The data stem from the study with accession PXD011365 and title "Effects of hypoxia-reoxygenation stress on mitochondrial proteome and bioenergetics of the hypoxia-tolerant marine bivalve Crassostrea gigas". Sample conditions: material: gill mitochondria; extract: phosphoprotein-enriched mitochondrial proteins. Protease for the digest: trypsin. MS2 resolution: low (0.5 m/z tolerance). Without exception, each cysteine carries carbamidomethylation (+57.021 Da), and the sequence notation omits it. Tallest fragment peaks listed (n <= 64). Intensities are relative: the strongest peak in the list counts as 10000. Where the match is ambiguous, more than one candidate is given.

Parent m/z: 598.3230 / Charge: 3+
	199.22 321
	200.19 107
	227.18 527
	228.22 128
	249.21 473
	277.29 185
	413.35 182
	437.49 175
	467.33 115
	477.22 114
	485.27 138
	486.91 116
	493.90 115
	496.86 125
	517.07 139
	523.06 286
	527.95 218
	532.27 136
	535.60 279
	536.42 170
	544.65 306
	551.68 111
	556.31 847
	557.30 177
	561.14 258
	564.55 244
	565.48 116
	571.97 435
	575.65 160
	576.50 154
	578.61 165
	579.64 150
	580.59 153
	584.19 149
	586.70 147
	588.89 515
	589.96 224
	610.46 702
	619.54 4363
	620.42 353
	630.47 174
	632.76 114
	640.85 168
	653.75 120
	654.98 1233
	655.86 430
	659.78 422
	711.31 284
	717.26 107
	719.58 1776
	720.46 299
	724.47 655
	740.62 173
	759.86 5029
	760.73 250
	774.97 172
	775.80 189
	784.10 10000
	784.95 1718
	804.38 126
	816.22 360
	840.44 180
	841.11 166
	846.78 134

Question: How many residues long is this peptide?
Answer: It has 16 residues.

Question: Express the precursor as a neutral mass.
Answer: In daltons, 1791.947, from (m/z − 1.00728) × 3.

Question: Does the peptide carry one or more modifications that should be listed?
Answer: No, nothing to report.

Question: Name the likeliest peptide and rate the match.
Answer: IIEEAPAPGLNEEVRR (99%)

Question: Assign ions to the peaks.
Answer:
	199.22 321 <a2>
	200.19 107 <?>
	227.18 527 <b2>
	228.22 128 <?>
	249.21 473 <?>
	277.29 185 <?>
	413.35 182 <?>
	437.49 175 <?>
	467.33 115 <?>
	477.22 114 <?>
	485.27 138 <?>
	486.91 116 <?>
	493.90 115 <?>
	496.86 125 <?>
	517.07 139 <?>
	523.06 286 <?>
	527.95 218 <?>
	532.27 136 <?>
	535.60 279 <y9++>
	536.42 170 <?>
	544.65 306 <?>
	551.68 111 <?>
	556.31 847 <b5>
	557.30 177 <b5 M+1>
	561.14 258 <?>
	564.55 244 <?>
	565.48 116 <?>
	571.97 435 <?>
	575.65 160 <?>
	576.50 154 <?>
	578.61 165 <?>
	579.64 150 <?>
	580.59 153 <?>
	584.19 149 <?>
	586.70 147 <?>
	588.89 515 <?>
	589.96 224 <?>
	610.46 702 <y11-H2O++>
	619.54 4363 <y11++>
	620.42 353 <?>
	630.47 174 <?>
	632.76 114 <?>
	640.85 168 <?>
	653.75 120 <?>
	654.98 1233 <y12++>
	655.86 430 <?>
	659.78 422 <?>
	711.31 284 <?>
	717.26 107 <?>
	719.58 1776 <y13++>
	720.46 299 <?>
	724.47 655 <b7>
	740.62 173 <?>
	759.86 5029 <?>
	760.73 250 <?>
	774.97 172 <?>
	775.80 189 <?>
	784.10 10000 <y14++>
	784.95 1718 <?>
	804.38 126 <?>
	816.22 360 <?>
	840.44 180 <?>
	841.11 166 <?>
	846.78 134 <?>

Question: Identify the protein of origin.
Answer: Methylcrotonoyl-CoA carboxylase subunit alpha, mitochondrial (CGI_10023847, K1RSA6), residues 1026 to 1041 (not unique: other genes encoding it, 1).

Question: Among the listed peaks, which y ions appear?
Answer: y9, y11, y12, y13 and y14.

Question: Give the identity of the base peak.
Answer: The peak at m/z 784.10 comes from y14++, that is, the last 14 residues (EEAPAPGLNEEVRR), charge 2+.

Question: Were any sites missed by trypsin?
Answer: missed=1; after R15.